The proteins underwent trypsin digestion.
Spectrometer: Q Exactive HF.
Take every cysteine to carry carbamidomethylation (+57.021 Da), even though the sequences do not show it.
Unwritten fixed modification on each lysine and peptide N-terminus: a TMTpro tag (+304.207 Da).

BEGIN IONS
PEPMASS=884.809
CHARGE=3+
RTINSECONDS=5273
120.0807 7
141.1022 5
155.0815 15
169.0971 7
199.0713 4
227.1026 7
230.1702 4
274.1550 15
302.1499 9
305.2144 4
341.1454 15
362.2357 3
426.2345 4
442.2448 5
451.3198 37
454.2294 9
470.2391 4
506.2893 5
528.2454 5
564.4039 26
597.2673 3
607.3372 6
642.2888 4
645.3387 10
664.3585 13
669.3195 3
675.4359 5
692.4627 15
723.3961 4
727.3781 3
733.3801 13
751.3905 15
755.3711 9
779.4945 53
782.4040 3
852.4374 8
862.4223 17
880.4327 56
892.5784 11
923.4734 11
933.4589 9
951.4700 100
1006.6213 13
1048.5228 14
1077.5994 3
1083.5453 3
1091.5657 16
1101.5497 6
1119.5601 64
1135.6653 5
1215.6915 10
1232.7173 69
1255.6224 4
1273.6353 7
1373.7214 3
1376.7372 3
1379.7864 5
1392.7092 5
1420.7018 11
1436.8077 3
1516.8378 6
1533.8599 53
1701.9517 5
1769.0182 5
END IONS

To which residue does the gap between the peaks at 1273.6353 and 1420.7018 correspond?
Observed 147.0665, residue mass 147.0684, matched to phenylalanine (F).

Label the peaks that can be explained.
120.0807,imm F
141.1022,internal AP-28
155.0815,internal PG
169.0971,internal AP
227.1026,internal PE
302.1499,internal PGF
305.2144,cleaved tag
341.1454,internal PEN
362.2357,b1
451.3198,y1
454.2294,internal PENL
470.2391,internal PAPGF
506.2893,b3
528.2454,internal PGFPE
564.4039,y2
607.3372,b4
642.2888,internal PGFPEN
664.3585,b5
669.3195,internal PENLSQ
675.4359,y3-17
692.4627,y3
723.3961,a6
733.3801,b6-18
751.3905,b6
779.4945,y4
852.4374,a7
862.4223,b7-18
880.4327,b7
892.5784,y5
923.4734,a8
933.4589,b8-18
951.4700,b8
1006.6213,y6
1048.5228,b9
1091.5657,a10
1101.5497,b10-18
1119.5601,b10
1135.6653,y7
1215.6915,y8-17
1232.7173,y8
1255.6224,b12-18
1273.6353,b12
1379.7864,y9
1392.7092,a13
1420.7018,b13
1436.8077,y10
1516.8378,y11-17
1533.8599,y11
1701.9517,y13

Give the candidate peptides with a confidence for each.
1. GGSTGSEAPAPGFPENLSQLK	high

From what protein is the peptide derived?
RCG60860 (Ado, A6JKV8), residues 23 to 43.

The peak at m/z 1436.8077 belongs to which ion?
You are looking at y10 at m/z 1436.8077, which corresponds to the last 10 residues (GFPENLSQLK), charge 1+.